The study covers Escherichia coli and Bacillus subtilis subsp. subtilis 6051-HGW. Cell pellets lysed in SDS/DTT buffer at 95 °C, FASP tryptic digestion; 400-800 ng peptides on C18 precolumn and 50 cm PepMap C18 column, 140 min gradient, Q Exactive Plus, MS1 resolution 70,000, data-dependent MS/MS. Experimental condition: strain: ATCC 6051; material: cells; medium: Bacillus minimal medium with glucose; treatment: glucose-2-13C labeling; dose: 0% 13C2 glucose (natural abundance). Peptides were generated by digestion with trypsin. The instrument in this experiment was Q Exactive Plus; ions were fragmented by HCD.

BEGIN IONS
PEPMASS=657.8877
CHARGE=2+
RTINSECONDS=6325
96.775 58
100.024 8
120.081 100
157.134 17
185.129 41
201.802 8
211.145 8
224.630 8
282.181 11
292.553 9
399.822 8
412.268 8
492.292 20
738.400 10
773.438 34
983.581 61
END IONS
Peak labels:
773.438  y7
983.581  y9 +PL
492.292  y9++
185.129  b2 +LA
157.134  a2
211.145  int. PL
282.181  int. PLA
120.081  immonium F
Peptide call: LAFPLAIVDEVK (confidence 0.90)
Chemical formula: C63H103N13O17 | Theoretical neutral mass: 1313.7595 Da | Precursor mass error: +1.0 ppm | Protein match: Probable NADH-dependent flavin oxidoreductase YqiG (yqiG, P54524) | Position in protein: 199-210 | Observed mass: 1313.761 Da